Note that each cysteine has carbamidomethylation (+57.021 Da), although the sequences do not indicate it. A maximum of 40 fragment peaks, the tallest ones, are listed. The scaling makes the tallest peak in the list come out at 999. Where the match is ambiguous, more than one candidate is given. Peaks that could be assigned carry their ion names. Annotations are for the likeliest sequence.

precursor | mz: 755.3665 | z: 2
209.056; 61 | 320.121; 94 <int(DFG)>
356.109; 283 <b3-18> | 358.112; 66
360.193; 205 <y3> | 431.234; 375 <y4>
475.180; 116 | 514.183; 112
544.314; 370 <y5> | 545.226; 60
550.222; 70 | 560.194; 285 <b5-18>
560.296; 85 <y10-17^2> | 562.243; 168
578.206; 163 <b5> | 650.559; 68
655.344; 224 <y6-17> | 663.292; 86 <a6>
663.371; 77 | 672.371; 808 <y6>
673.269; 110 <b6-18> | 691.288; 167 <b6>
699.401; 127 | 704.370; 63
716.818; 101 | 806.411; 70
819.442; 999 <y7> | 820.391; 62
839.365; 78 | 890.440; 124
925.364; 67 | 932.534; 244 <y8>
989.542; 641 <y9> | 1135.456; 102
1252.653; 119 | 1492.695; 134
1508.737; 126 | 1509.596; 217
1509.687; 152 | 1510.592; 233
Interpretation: EEDFGLFQLAGQR
Match confidence: high
Modified residues: none
Theoretical neutral mass: 1508.7260 Da
Matched intensity: 67%
Backbone bonds with an ion: 7 of 12
Protein's organism: Bos taurus
Precursor neutral mass: 1508.718 Da
Stretches of unproven order: E1-F4, G11-R13

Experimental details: Taxonomy: Bos taurus. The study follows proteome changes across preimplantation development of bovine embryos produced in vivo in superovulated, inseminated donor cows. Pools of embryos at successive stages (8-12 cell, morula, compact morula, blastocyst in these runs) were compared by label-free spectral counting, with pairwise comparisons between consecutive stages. Sample details: strain: Holstein (donor dams); material: pooled embryos; setting: developed in vivo; time: blastocyst. The enzyme used for digestion was trypsin. The instrument in this experiment was timsTOF Pro.